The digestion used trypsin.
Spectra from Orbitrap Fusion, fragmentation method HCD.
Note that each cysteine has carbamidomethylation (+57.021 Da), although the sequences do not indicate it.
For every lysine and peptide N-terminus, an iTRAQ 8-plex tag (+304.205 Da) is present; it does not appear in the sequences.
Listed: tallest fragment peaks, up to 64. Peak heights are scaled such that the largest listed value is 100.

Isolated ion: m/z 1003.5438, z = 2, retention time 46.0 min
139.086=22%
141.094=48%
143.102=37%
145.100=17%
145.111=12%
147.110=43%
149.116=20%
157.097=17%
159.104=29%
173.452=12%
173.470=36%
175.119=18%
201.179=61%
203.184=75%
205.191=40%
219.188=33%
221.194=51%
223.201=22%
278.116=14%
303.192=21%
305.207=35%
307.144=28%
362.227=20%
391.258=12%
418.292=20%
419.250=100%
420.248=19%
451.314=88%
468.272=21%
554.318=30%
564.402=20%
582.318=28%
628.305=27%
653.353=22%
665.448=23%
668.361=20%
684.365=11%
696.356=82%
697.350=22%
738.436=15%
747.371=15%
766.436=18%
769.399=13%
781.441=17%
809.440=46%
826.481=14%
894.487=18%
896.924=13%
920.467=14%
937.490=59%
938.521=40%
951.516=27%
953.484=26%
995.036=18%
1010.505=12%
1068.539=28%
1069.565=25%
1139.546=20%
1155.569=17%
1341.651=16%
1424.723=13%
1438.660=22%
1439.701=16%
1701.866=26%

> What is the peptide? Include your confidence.
1) NYNLQMSGETLK | 0.99

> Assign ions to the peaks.
b1 = 419.25 | y1 = 451.31 | b3 = 696.36 | b5 = 937.49 | b4 = 809.44 | y6 = 938.52 | a2 = 554.32 | b2 = 582.32 | b6 = 1068.54 | y7 = 1069.57 | y3 = 665.45 | a3 = 668.36 | y2 = 564.40 | p-NH3++ = 995.04 | b7 = 1155.57 | a4 = 781.44 | b9 = 1341.65 | b5-NH3 = 920.47 | a1 = 391.26